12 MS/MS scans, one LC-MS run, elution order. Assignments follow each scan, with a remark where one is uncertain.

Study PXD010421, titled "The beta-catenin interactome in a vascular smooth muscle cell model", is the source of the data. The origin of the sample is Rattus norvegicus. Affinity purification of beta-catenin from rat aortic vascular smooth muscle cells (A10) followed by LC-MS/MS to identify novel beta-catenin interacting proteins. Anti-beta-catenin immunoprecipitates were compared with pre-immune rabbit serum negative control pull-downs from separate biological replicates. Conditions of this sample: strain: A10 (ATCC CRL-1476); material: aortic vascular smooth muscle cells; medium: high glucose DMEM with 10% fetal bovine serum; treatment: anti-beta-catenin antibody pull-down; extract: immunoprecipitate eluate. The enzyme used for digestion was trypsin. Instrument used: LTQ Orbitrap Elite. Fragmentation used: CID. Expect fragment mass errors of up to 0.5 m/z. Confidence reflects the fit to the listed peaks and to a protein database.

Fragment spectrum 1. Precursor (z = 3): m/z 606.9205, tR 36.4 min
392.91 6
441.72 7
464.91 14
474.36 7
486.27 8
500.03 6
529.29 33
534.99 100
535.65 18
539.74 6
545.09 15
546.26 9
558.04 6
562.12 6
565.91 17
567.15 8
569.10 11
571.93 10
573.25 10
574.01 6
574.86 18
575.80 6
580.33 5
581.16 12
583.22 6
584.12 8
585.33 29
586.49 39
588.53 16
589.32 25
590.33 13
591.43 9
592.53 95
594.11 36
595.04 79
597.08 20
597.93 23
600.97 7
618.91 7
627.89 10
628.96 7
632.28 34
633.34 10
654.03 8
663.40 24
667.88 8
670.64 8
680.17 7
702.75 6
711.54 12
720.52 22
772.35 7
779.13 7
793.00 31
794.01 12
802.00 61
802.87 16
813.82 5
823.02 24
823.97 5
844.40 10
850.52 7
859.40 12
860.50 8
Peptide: TDYNASVSVPDSSGPER with a calcium ion in place of two protons (+37.947 Da) (unlocalised), fairly high
Marked peaks:
y10(2+): 534.99
y15(2+): 802.00
y13(2+): 663.40
b16(2+): 823.02
y14(2+): 720.52
y16(2+): 859.40
y12(2+): 627.89
y8(2+): 441.72
y5: 583.22

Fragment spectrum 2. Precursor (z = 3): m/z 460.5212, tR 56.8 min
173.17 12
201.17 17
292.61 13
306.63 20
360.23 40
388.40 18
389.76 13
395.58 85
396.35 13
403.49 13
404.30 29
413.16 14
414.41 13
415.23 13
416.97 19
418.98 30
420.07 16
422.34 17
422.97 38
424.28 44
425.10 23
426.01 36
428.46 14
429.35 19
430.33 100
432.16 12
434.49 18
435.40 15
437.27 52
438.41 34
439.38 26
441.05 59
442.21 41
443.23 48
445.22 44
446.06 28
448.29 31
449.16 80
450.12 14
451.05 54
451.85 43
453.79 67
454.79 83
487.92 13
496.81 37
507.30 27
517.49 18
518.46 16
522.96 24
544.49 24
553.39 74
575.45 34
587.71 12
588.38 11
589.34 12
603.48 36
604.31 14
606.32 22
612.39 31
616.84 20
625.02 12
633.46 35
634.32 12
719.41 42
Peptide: NC[+57.0215]AVEFNFGQR with a calcium ion in place of two protons (+37.947 Da); the site is not settled, fairly high
Marked peaks:
precursor-H2O(3+): 454.79
y9(2+): 553.39
b7(2+): 437.27
b4: 445.22
y3: 360.23
b10(2+): 603.48
y10(2+): 633.46
y4: 507.30
b5(2+): 306.63

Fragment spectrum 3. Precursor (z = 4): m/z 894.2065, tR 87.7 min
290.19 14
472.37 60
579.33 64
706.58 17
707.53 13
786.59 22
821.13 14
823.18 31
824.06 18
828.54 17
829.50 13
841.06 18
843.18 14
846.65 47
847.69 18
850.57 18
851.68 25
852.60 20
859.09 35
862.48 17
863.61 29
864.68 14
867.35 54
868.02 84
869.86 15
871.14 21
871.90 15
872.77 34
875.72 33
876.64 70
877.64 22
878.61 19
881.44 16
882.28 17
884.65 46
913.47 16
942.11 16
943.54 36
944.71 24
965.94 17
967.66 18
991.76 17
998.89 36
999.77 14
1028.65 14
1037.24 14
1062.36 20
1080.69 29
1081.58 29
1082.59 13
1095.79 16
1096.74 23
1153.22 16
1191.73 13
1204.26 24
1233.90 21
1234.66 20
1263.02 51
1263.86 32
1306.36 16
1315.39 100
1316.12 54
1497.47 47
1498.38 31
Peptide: ATPQAEDEAPPRPPLPELYSPEDQPPAVPPLPR at M+2, low; alternatively ATPQAEDEAPPRPPLPELYSPEDQ[+0.9840]PPAVPPLPR at M+1, very low
Marked peaks (top candidate):
b24(2+): 1315.39
y5: 579.33
y9(2+): 472.37
y8: 846.65
b28(2+): 1497.47
y9: 943.54
b20(2+): 1080.69
y9 13C: 944.71
y8 13C: 847.69
y8-H2O: 828.54
b24-H2O(2+): 1306.36
b9: 913.47
b19(2+): 1037.24
y5(2+): 290.19

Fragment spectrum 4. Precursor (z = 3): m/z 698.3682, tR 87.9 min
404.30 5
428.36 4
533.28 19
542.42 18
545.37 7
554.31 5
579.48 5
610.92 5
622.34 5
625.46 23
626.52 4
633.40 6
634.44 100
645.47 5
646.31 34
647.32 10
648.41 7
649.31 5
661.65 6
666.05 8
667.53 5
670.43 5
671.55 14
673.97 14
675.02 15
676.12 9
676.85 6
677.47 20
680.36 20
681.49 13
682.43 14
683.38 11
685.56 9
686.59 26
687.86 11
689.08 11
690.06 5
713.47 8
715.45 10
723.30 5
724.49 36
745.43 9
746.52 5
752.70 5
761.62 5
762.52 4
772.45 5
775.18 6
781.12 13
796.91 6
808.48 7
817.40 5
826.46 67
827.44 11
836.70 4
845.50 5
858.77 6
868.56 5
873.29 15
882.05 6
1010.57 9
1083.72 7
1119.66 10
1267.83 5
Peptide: [+57.0215]-KLDPDSIPSPIQVIENDR, low; alternatively KLDPD[+57.0215]SIPSPIQVIENDR, very low; alternatively KLD[+57.0215]PDSIPSPIQVIENDR, very low
Marked peaks (top candidate):
y11(2+): 634.44
b7: 826.46
b13(2+): 724.49
y5: 646.31
y11-H2O(2+): 625.46
y4: 533.28
y9(2+): 542.42
b12(2+): 675.02
b14(2+): 781.12
b7 13C: 827.44
y5 13C: 647.32
b13-H2O(2+): 715.45
b9: 1010.57
y6: 745.43
b6: 713.47
y9: 1083.72
b7-H2O: 808.48
b11(2+): 610.92
y6 13C: 746.52
b10(2+): 554.31
y11: 1267.83
b15(2+): 845.50
y3: 404.30

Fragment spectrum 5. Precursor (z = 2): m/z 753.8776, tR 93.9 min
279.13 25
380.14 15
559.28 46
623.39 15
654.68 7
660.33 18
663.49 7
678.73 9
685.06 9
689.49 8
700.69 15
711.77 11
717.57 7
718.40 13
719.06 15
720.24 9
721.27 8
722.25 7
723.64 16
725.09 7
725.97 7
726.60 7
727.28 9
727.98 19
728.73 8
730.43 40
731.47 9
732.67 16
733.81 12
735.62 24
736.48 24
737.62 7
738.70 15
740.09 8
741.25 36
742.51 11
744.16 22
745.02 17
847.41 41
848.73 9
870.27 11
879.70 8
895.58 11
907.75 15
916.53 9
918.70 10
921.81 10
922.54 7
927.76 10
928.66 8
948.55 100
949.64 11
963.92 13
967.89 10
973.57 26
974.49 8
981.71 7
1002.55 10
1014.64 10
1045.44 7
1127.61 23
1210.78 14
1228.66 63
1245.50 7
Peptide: DQPAFTPSGILTPY, fairly high
Marked peaks:
y9: 948.55
b12: 1228.66
b5: 559.28
y8: 847.41
y2: 279.13
b11: 1127.61
b6: 660.33
y3: 380.14
y9 13C: 949.64
b10: 1014.64
y6: 663.49

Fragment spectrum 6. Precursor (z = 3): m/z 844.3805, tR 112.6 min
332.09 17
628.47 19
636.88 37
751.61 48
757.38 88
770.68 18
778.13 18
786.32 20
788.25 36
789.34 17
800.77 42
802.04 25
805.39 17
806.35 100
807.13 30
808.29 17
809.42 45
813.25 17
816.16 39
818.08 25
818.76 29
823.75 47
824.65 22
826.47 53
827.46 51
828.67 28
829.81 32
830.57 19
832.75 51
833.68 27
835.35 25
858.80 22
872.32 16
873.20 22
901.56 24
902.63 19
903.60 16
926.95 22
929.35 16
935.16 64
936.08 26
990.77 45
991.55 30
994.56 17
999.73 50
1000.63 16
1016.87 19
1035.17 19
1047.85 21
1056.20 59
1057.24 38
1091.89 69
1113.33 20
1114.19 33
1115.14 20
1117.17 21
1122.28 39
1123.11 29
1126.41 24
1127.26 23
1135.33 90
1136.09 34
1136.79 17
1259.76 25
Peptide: DFSALESQLQDTQELLQEENR plus a potassium ion in place of a proton (+37.956 Da), site not determined, low
Marked peaks:
y19(2+): 1135.33
y18(2+): 1091.89
y17(2+): 1056.20
y16(2+): 999.73
b13(2+): 751.61
b19(2+): 1122.28
b14(2+): 816.16
b11(2+): 636.88
y6 or b7: 788.25
y10: 1259.76
y7: 901.56
b3-H2O: 332.09
b15(2+) or y14(2+): 872.32
b16(2+): 929.35

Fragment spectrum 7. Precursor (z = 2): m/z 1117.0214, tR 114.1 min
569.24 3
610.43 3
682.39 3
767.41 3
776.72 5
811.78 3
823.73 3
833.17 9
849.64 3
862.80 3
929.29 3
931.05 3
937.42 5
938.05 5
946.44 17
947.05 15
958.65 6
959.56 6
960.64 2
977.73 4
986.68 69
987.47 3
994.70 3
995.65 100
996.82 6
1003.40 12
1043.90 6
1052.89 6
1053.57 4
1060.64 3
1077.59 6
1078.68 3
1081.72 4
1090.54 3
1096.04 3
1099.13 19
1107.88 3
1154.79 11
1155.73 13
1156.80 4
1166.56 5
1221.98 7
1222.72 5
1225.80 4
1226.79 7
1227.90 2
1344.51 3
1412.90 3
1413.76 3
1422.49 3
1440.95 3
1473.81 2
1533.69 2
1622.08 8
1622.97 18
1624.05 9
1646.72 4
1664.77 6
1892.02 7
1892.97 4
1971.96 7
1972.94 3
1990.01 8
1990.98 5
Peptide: EYFGQFGEIEAIELPIDPK, carrying a calcium ion in place of two protons (+37.947 Da) at an undetermined site, low
Marked peaks:
y9: 995.65
b17: 1990.01
b17-H2O: 1971.96
b8: 958.65
b14: 1664.77
y9 13C: 996.82
b17 13C: 1990.98
b14-H2O: 1646.72
b9-H2O: 1053.57
y9-H2O: 977.73
b12: 1422.49
y6: 682.39
y5: 569.24
b13-H2O: 1533.69

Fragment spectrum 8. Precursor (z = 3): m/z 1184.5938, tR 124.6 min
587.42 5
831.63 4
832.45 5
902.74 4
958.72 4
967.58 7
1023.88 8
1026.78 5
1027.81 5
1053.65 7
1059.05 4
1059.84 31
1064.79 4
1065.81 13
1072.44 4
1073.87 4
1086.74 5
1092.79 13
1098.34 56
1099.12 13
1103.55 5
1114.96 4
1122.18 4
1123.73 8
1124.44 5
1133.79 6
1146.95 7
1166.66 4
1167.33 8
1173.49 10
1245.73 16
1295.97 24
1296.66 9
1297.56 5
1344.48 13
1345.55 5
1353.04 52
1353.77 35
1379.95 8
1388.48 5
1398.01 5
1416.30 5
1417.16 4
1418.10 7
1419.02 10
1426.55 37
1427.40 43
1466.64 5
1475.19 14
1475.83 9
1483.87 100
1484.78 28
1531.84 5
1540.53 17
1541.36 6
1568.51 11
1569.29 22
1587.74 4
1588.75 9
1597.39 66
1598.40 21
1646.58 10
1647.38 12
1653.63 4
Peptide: LFVGGLNFNTDEQALEDH[+57.0215]FSSFGPISEVVVVK, very low; alternatively LFVGGLNFNTDEQALED[+57.0215]HFSSFGPISEVVVVK, very low
Marked peaks (top candidate):
y30(3+): 1098.34
y24(2+): 1353.04
y25(2+): 1426.55
y23(2+): 1295.97
y28(2+): 1568.51
y11: 1173.49
y30(2+): 1646.58
y18(2+): 1023.88
y16(2+): 902.74

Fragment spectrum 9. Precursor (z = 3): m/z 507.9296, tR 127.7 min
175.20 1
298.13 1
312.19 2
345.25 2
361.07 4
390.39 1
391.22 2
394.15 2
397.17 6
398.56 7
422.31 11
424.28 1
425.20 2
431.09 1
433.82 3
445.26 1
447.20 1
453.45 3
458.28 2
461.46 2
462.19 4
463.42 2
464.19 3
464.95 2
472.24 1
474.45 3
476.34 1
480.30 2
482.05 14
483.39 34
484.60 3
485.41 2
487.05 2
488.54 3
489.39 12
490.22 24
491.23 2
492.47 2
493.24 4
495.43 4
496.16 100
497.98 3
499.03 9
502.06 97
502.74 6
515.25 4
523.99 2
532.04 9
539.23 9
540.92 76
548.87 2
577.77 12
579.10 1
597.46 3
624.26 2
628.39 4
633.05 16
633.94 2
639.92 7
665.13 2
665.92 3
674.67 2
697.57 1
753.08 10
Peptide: QEAIDWLLGLAVR plus a calcium ion in place of two protons (+37.947 Da), site not determined, fairly high
Marked peaks:
precursor-H2O(3+): 502.06
y9(2+): 540.92
y11(2+): 633.05
y6: 628.39
y5: 515.25
y10(2+): 597.46
b3-NH3: 312.19
b4-NH3: 425.20

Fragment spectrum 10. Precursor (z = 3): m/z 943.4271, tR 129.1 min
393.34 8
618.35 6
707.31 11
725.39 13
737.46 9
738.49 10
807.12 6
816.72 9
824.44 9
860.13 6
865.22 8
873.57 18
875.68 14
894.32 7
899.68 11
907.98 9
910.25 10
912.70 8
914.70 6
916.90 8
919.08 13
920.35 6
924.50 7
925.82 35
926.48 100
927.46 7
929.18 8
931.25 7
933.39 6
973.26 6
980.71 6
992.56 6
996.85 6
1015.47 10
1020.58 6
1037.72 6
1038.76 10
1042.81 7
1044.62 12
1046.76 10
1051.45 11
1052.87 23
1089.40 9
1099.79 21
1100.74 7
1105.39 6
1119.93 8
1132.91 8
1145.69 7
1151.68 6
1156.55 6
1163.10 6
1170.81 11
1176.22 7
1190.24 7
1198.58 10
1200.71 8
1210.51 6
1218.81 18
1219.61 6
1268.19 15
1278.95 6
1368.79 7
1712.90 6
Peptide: [+57.0215]-FDC[+57.0215]SSAPGIC[+57.0215]SDLYVFQSC[+57.0215]LAVFK, very low
Marked peaks:
y18(2+): 1052.87
y9: 1099.79
b21(2+): 1218.81
b22(2+): 1268.19
b6: 725.39
y15(2+): 919.08
b6-H2O: 707.31
b18(2+): 1046.76
y15-H2O(2+): 910.25
y10: 1198.58
y7: 824.44
y6: 737.46
y3: 393.34
y9 13C: 1100.74
b18-H2O(2+): 1037.72
b9: 992.56

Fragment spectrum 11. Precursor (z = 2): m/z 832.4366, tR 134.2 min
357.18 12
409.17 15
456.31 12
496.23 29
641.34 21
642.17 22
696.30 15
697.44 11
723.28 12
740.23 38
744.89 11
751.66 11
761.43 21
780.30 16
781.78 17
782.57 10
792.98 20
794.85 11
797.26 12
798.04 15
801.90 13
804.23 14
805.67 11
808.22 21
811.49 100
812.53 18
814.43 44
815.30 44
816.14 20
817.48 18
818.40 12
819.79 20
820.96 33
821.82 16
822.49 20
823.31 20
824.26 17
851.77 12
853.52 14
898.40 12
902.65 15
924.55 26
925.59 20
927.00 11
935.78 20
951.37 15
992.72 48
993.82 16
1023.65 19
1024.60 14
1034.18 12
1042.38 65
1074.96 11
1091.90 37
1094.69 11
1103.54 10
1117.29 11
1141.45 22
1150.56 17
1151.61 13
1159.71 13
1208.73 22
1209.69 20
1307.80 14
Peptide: [+57.0215]-DALVNAVIDSLSAYR, medium; alternatively D[+57.0215]ALVNAVIDSLSAYR, very low
Marked peaks (top candidate):
y7: 811.49
y4: 496.23
y8: 924.55
y11: 1208.73
b6: 641.34
y11 13C: 1209.69
y9: 1023.65
y7 13C: 812.53
y3: 409.17
y6: 696.30
y12: 1307.80
y9 13C: 1024.60
b8: 853.52
b3: 357.18
b4: 456.31
y10: 1094.69

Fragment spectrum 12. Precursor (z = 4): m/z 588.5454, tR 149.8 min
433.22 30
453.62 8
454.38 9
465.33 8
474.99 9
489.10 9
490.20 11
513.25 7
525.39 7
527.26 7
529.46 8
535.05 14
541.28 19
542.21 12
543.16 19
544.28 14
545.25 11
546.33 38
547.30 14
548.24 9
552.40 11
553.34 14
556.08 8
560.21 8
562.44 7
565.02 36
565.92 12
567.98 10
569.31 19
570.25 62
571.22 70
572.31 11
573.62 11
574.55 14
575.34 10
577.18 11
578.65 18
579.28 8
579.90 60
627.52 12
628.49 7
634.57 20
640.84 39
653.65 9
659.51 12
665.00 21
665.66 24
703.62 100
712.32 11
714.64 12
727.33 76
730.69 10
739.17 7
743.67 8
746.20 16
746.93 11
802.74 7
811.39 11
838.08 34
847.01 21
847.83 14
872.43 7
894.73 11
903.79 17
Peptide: unassigned